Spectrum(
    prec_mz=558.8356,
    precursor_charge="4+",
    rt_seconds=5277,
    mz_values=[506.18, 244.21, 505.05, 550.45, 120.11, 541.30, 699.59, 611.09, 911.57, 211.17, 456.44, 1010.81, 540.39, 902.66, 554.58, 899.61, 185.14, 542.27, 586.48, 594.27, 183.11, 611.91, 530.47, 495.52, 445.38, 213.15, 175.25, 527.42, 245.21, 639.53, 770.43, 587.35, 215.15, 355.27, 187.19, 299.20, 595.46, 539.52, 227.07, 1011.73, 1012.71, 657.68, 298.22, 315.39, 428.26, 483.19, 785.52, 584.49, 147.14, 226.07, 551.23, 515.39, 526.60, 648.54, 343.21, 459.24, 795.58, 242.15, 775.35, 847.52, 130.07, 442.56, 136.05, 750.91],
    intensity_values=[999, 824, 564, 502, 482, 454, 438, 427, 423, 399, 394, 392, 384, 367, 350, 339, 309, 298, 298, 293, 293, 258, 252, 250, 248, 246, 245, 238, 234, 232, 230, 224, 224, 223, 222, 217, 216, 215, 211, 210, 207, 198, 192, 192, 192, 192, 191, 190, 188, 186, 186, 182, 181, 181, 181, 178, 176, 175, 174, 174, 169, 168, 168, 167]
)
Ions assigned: y1 147.14; y2 244.21; y3 343.21; y4 456.44; b9 2+ 506.18; y5 527.42; b5 584.49; b11 2+ 611.09; b6 699.59; y7 770.43; y8 899.61; b8 911.57; b9 1010.81; b9 isotope 1011.73
Candidates: {"KKEVVDVLVPLIEENALVPK": "very high, 99%"}
Calculated mass: 2231.3141 Da | Precursor mass error: -0.3 ppm | Bonds covered: 12 of 19 | Taxon: Toxoplasma gondii | Neutral mass: 2231.313 Da

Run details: The sample was prepared from Toxoplasma gondii. For digestion, trypsin was used. Measurements were performed with Orbitrap Eclipse as the instrument. Fragment tolerance: 0.5 m/z.